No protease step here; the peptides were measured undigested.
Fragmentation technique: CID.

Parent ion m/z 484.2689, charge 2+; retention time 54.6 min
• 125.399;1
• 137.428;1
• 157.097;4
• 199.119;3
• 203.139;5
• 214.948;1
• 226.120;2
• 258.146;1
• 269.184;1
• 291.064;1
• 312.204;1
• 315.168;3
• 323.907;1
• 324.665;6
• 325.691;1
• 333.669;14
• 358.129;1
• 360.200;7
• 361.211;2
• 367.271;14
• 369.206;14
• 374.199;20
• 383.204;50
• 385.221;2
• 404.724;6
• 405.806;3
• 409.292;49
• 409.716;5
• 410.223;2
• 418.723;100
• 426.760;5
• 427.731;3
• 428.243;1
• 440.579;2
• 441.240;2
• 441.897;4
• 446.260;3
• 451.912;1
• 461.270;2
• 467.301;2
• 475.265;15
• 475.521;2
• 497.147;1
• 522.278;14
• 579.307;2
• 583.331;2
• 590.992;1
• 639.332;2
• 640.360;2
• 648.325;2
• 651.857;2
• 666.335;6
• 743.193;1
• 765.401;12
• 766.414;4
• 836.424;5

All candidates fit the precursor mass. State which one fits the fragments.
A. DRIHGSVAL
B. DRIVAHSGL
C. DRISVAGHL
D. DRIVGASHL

Answer: A (DRIHGSVAL). Ion types: b and y; matched: 11 for A, 5 for B, 5 for C and 5 for D.

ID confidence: 99%
Matched peaks: y2 at 203.139; y5 at 446.260; y8^2 at 426.760; b3 at 385.221; b4 at 522.278; b5 at 579.307; b6 at 666.335; b6^2 at 333.669; b7 at 765.401; b7^2 at 383.204; b8^2 at 418.723; b6-H2O at 648.325; b6-H2O^2 at 324.665; b7-H2O^2 at 374.199; b8-H2O^2 at 409.716; p-H2O^2 at 475.265; internal SVA at 258.146; internal GSVA at 315.168